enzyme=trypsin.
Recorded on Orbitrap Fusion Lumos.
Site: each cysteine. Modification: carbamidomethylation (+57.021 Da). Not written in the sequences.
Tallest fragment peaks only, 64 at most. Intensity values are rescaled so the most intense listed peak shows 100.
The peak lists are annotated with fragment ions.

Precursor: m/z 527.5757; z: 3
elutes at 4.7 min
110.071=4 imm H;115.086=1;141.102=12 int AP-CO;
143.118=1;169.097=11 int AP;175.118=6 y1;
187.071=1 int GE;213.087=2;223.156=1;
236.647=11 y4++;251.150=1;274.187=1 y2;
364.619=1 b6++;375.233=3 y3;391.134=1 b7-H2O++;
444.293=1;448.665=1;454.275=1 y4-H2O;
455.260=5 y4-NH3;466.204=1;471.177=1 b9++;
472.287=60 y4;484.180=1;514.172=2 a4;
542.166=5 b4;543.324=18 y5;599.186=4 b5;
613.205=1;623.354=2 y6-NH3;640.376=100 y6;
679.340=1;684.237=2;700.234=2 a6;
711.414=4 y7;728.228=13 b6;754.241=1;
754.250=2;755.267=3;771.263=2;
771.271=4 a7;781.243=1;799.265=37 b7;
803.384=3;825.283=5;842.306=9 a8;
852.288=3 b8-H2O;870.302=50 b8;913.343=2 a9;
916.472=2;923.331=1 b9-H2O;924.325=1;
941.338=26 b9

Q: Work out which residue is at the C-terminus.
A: Arginine (R)

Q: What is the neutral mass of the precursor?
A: Result 1579.705 Da; calc: (m/z − 1.00728) × 3.

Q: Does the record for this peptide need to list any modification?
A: No reportable modification.

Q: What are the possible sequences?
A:
* DCEHGEAAAPAPTVR, 99%